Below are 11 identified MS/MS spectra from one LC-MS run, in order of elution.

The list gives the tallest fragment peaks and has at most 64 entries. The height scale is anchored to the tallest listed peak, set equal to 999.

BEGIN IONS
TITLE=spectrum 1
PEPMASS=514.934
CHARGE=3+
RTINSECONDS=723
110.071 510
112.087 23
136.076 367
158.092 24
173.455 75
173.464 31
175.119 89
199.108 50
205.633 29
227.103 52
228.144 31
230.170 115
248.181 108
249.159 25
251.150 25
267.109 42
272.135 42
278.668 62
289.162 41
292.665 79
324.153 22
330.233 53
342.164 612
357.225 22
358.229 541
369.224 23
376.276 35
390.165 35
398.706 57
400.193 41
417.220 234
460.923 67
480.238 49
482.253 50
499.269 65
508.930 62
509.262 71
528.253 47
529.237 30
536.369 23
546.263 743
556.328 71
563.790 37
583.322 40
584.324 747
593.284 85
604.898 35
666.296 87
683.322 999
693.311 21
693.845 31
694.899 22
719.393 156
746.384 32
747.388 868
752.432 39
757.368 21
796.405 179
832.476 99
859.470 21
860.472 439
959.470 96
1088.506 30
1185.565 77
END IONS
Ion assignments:
175.119 → y1
289.162 → y2
417.220 → y3
546.263 → y4
683.322 → y5
342.164 → y5^2
796.405 → y6
398.706 → y6^2
959.470 → y7
480.238 → y7^2
1088.506 → y8
1185.565 → y9
593.284 → y9^2
358.229 → b1
584.324 → b3
747.388 → b4
860.472 → b5
499.269 → b6^2
563.790 → b7^2
158.092 → y1-17
272.135 → y2-17
400.193 → y3-17
528.253 → y4-18
529.237 → y4-17
666.296 → y5-17
330.233 → a1
556.328 → a3
719.393 → a4
832.476 → a5
508.930 → precursor-18^3
509.262 → precursor-17^3
199.108 → int. PE-28
227.103 → int. PE
251.150 → int. IH
267.109 → int. HE
390.165 → int. PEY
110.071 → imm H
112.087 → imm R-17
136.076 → imm Y
230.170 → whole tag
Top hit: [+229.1629]-QPEYIHEQNR 99%
Cleavages seen: 9 of 9
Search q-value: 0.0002
Order not fixed by the main ion series: none

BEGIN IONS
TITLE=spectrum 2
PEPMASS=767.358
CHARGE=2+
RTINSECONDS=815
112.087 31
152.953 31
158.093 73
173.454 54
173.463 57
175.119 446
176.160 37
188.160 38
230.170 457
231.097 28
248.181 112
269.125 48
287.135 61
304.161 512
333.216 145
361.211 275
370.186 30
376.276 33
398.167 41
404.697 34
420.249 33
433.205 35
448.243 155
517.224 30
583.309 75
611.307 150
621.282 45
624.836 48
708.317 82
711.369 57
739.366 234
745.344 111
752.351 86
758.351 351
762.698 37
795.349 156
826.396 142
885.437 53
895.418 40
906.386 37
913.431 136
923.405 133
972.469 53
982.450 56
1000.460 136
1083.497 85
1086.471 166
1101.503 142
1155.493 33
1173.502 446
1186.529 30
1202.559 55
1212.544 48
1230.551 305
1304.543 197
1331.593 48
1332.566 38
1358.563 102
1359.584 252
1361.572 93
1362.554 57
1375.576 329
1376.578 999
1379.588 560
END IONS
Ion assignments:
175.119 → y1
304.161 → y2
433.205 → y3
621.282 → y5
708.317 → y6
795.349 → y7
923.405 → y8
1086.471 → y9
1173.502 → y10
361.211 → b1
448.243 → b2
611.307 → b3
739.366 → b4
826.396 → b5
913.431 → b6
1000.460 → b7
1101.503 → b8
1230.551 → b9
1359.584 → b10
158.093 → y1-17
287.135 → y2-17
517.224 → y4-17
906.386 → y8-17
1155.493 → y10-18
895.418 → b6-18
982.450 → b7-18
1083.497 → b8-18
1212.544 → b9-18
333.216 → a1
420.249 → a2
583.309 → a3
711.369 → a4
885.437 → a6
972.469 → a7
1202.559 → a9
1331.593 → a10
758.351 → precursor-18^2
231.097 → int. TE
112.087 → imm R-17
230.170 → whole tag
Top hit: [+229.1629]-MSYQSSSTEER 99%
Cleavages seen: 10 of 10
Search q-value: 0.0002
Order not fixed by the main ion series: none

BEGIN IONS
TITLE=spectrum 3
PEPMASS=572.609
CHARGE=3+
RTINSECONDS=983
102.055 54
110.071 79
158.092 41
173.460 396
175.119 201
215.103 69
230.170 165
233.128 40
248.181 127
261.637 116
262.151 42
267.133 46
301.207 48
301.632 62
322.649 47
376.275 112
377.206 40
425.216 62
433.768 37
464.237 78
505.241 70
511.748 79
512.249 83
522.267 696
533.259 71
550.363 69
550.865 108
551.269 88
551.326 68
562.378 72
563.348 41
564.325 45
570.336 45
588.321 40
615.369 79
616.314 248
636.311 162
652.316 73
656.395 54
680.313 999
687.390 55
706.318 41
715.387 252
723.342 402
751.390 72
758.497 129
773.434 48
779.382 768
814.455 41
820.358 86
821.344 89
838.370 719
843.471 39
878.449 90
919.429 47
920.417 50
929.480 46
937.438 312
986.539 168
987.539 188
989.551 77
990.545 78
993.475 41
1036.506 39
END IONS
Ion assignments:
175.119 → y1
262.151 → y2
425.216 → y3
522.267 → y4
261.637 → y4^2
636.311 → y5
723.342 → y6
838.370 → y7
937.438 → y8
1036.506 → y9
377.206 → b1
464.237 → b2
551.269 → b3
680.313 → b4
779.382 → b5
878.449 → b6
993.475 → b7
158.092 → y1-17
505.241 → y4-17
706.318 → y6-17
820.358 → y7-18
821.344 → y7-17
919.429 → y8-18
920.417 → y8-17
533.259 → b3-18
616.314 → b4-64
715.387 → b5-64
814.455 → b6-64
929.480 → b7-64
652.316 → a4
751.390 → a5
215.103 → int. VD
102.055 → imm E
230.170 → whole tag
Top hit: [+229.1629]-M[+15.9949]SSEVVDSNPYSR 99%
Cleavages seen: 12 of 12
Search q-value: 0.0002
Order not fixed by the main ion series: none

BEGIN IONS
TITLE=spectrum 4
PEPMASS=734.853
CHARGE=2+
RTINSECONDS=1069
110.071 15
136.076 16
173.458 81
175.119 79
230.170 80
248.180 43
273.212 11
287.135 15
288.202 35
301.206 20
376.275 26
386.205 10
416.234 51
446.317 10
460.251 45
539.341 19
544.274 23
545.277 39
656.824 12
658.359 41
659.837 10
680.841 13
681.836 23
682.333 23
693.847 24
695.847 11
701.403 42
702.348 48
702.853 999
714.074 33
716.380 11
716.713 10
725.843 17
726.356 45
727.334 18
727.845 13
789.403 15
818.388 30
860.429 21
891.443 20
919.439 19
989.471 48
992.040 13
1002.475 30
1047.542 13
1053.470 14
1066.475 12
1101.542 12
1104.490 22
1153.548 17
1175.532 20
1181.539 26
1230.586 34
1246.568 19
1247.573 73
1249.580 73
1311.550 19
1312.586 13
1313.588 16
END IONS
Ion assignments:
175.119 → y1
1053.470 → y8
301.206 → b1
416.234 → b2
545.277 → b3
658.359 → b4
818.388 → b5
919.439 → b6
1066.475 → b7
287.135 → y2-17
386.205 → y3-17
860.429 → y7-64
989.471 → y8-64
1002.475 → b7-64
1101.542 → b8-64
1230.586 → b9-64
273.212 → a1
891.443 → a6
702.853 → precursor-64^2
725.843 → precursor-18^2
230.170 → whole tag
Top hit: [+229.1629]-ADELC[+57.0215]TM[+15.9949]VER 90%
Cleavages seen: 8 of 9
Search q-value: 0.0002
Order not fixed by the main ion series: V8-E9

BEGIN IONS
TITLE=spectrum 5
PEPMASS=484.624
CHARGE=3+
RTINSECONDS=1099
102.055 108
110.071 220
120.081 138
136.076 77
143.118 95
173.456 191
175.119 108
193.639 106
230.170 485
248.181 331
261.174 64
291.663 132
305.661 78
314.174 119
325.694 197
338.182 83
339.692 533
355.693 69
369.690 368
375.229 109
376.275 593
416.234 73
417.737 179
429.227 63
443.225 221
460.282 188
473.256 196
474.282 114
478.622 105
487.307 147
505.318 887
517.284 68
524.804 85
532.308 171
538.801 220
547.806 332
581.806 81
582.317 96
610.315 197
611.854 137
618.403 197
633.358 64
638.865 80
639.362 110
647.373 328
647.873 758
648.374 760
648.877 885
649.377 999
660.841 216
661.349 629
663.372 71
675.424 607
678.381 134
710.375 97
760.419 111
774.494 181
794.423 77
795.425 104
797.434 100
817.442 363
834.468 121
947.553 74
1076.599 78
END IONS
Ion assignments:
376.275 → y1
505.318 → y2
618.403 → y3
675.424 → y4
774.494 → y5
193.639 → b1^2
678.381 → b3
339.692 → b3^2
834.468 → b5
417.737 → b5^2
947.553 → b6
474.282 → b6^2
1076.599 → b7
538.801 → b7^2
487.307 → y2-18
532.308 → b2-17
661.349 → b3-17
760.419 → b4-17
817.442 → b5-17
478.622 → precursor-18^3
102.055 → imm E
136.076 → imm Y
230.170 → whole tag
Top hit: [+229.1629]-RYEVGLEK[+229.1629] 99%
Cleavages seen: 6 of 7
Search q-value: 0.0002
Order not fixed by the main ion series: Y2-E3

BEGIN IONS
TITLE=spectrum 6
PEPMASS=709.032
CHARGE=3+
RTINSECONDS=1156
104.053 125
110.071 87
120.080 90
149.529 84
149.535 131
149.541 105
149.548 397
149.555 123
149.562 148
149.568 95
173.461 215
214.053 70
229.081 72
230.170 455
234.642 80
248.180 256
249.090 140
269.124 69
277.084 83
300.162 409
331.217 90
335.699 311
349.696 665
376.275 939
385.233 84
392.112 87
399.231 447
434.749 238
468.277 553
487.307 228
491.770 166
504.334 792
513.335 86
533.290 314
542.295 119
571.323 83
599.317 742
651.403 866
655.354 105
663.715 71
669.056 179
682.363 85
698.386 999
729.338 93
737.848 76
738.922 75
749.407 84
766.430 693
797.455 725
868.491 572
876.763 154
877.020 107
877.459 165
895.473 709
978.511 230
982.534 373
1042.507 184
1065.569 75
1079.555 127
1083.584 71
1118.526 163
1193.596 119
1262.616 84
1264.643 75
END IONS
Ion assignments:
376.275 → y1
504.334 → y2
651.403 → y3
766.430 → y4
895.473 → y5
1042.507 → y6
331.217 → b1
468.277 → b2
234.642 → b2^2
599.317 → b3
300.162 → b3^2
698.386 → b4
349.696 → b4^2
797.455 → b5
399.231 → b5^2
868.491 → b6
434.749 → b6^2
982.534 → b7
491.770 → b7^2
1083.584 → b8
542.295 → b8^2
737.848 → b11^2
487.307 → y2-17
749.407 → y4-17
877.459 → y5-18
978.511 → y6-64
1079.555 → y7-64
1193.596 → y8-64
1264.643 → y9-64
1065.569 → b8-18
533.290 → b8-18^2
729.338 → b11-17^2
571.323 → a3
249.090 → int. TM[+15.9949]
277.084 → int. M[+15.9949]E
392.112 → int. M[+15.9949]ED
104.053 → imm M
110.071 → imm H
120.080 → imm F
230.170 → whole tag
Top hit: [+229.1629]-THMVVANTM[+15.9949]EDFQK[+229.1629] 99%
Cleavages seen: 13 of 13
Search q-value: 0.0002
Order not fixed by the main ion series: none

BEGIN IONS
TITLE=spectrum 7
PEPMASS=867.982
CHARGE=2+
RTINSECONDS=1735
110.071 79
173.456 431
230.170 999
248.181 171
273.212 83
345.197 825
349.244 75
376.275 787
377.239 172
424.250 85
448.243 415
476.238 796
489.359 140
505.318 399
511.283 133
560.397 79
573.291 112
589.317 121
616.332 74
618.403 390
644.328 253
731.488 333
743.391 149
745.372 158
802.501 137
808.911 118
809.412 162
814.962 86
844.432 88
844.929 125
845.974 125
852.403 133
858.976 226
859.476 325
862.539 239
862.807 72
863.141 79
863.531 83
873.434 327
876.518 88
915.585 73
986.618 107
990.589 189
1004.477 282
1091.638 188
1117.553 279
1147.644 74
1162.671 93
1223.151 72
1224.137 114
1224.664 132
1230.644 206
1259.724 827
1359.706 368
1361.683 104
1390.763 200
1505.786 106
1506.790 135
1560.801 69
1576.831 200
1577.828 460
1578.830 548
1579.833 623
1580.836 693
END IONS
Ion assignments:
376.275 → y1
505.318 → y2
618.403 → y3
731.488 → y4
990.589 → y6
1091.638 → y7
1162.671 → y8
1259.724 → y9
1390.763 → y10
345.197 → b1
476.238 → b2
573.291 → b3
644.328 → b4
745.372 → b5
873.434 → b6
1004.477 → b7
1117.553 → b8
1230.644 → b9
448.243 → a2
616.332 → a4
858.976 → precursor-18^2
859.476 → precursor-17^2
230.170 → whole tag
Top hit: [+229.1629]-DMPATQMLLEK[+229.1629] 99%
Cleavages seen: 10 of 10
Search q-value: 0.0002
Order not fixed by the main ion series: none

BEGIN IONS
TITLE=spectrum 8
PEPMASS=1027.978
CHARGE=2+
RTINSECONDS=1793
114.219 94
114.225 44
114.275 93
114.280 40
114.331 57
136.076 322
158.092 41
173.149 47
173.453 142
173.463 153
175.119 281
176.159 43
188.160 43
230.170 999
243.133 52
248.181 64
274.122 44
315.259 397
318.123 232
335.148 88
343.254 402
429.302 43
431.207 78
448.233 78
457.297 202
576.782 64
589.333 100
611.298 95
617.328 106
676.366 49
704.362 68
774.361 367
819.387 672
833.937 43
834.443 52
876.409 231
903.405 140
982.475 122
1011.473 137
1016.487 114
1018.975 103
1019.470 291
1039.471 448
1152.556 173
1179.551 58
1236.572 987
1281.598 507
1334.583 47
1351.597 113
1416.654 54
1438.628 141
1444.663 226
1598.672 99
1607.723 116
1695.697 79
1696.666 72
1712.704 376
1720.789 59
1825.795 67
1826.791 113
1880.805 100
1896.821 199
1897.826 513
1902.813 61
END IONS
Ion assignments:
175.119 → y1
335.148 → y2
448.233 → y3
611.298 → y4
774.361 → y5
903.405 → y6
1016.487 → y7
1179.551 → y8
1236.572 → y9
1351.597 → y10
1438.628 → y11
1598.672 → y12
1712.704 → y13
343.254 → b1
457.297 → b2
617.328 → b3
704.362 → b4
819.387 → b5
876.409 → b6
1039.471 → b7
1152.556 → b8
1281.598 → b9
1444.663 → b10
1607.723 → b11
158.092 → y1-17
318.123 → y2-17
431.207 → y3-17
1334.583 → y10-17
315.259 → a1
429.302 → a2
589.333 → a3
676.366 → a4
1011.473 → a7
1018.975 → precursor-18^2
1019.470 → precursor-17^2
243.133 → int. IE
274.122 → int. IC[+57.0215]
136.076 → imm Y
230.170 → whole tag
Top hit: [+229.1629]-INC[+57.0215]SDGYIEYYIC[+57.0215]R 99%
Cleavages seen: 13 of 13
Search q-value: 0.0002
Order not fixed by the main ion series: none

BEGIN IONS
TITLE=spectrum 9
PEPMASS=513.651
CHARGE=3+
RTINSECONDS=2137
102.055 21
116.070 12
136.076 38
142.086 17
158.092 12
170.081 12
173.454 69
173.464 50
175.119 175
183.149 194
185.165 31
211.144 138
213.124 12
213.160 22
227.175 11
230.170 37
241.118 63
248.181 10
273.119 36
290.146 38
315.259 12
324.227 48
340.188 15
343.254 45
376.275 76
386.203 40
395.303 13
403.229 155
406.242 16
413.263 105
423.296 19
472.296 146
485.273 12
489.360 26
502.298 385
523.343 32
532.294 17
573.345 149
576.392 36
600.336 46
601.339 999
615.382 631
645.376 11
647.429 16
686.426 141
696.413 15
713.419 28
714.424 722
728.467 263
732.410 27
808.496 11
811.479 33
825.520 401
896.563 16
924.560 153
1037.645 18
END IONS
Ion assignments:
175.119 → y1
290.146 → y2
403.229 → y3
502.298 → y4
615.382 → y5
728.467 → y6
825.520 → y7
413.263 → y7^2
343.254 → b1
472.296 → b2
601.339 → b3
714.424 → b4
811.479 → b5
924.560 → b6
1037.645 → b7
158.092 → y1-17
273.119 → y2-17
386.203 → y3-17
485.273 → y4-17
808.496 → y7-17
696.413 → b4-18
315.259 → a1
573.345 → a3
686.426 → a4
896.563 → a6
183.149 → int. IP-28
185.165 → int. LV-28
211.144 → int. IP
213.160 → int. LV
227.175 → int. LL
324.227 → int. IPL
340.188 → int. EIP
423.296 → int. PLLV
102.055 → imm E
230.170 → whole tag
Top hit: [+229.1629]-LEEIPLLVLDR 99%
Cleavages seen: 10 of 10
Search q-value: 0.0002
Order not fixed by the main ion series: none
Probable co-eluting peptide: [+229.1629]-SQSLSYASLK[+229.1629] (3+), giving y1 376.275, y2 489.360, b3 532.294, y3 576.392, b4 645.376, y4 647.429, b5 732.410

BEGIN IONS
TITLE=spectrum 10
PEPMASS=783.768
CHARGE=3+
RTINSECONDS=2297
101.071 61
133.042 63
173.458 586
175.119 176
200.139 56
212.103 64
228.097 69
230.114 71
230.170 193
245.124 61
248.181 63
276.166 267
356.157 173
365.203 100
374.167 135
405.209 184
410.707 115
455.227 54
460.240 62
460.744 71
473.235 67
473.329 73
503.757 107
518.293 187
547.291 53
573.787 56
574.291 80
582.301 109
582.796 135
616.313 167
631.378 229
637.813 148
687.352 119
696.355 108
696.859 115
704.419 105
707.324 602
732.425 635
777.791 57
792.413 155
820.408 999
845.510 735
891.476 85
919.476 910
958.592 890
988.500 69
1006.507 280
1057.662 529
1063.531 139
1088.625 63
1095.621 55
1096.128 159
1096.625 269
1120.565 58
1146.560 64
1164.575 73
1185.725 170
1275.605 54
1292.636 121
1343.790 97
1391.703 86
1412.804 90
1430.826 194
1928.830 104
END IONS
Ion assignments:
175.119 → y1
276.166 → y2
405.209 → y3
518.293 → y4
631.378 → y5
732.425 → y6
845.510 → y7
958.592 → y8
1057.662 → y9
1185.725 → y10
1343.790 → y12
1430.826 → y13
547.291 → b3
707.324 → b4
820.408 → b5
919.476 → b6
1006.507 → b7
1063.531 → b8
1164.575 → b9
1292.636 → b10
1391.703 → b11
1412.804 → y13-18
988.500 → b7-18
1146.560 → b9-18
1275.605 → b10-17
792.413 → a5
891.476 → a6
212.103 → int. TQ-18
230.114 → int. TQ
374.167 → int. SGTQ
101.071 → imm Q
133.042 → imm C(cam)
230.170 → whole tag
Top hit: [+229.1629]-TESC[+57.0215]LVSGTQVLLTLLETR 99%
Cleavages seen: 16 of 18
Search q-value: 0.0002
Order not fixed by the main ion series: T1-S3

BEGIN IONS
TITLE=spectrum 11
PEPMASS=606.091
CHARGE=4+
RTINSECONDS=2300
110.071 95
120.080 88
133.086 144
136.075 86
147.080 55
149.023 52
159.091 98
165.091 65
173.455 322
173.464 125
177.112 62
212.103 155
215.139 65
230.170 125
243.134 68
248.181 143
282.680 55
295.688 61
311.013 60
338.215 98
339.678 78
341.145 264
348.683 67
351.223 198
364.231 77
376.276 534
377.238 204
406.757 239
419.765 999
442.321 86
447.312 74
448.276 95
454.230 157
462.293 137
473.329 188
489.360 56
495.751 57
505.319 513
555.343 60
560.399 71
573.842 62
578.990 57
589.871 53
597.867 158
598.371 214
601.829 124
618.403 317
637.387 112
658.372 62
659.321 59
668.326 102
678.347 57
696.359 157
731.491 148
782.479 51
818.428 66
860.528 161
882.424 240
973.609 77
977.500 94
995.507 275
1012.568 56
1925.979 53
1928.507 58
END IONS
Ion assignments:
376.276 → y1
505.319 → y2
618.403 → y3
731.491 → y4
860.528 → y5
973.609 → y6
448.276 → b2
696.359 → b4
882.424 → b6
995.507 → b7
678.347 → b4-18
818.428 → b6-64
977.500 → b7-18
601.829 → precursor-17^4
341.145 → int. PNE
454.230 → int. LPNE
120.080 → imm F
230.170 → whole tag
Top hit: [+229.1629]-AFM[+15.9949]TADLPNELIELLEK[+229.1629] 98%
Cleavages seen: 10 of 16
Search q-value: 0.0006
Order not fixed by the main ion series: A1-F2, M3-T4, A5-D6, P8-L11

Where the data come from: The sample comes from Homo sapiens. Sample conditions: material: sperm from semen; clinical group: normal. The enzyme used for digestion was trypsin. Note that the data were acquired on Orbitrap Fusion with HCD fragmentation.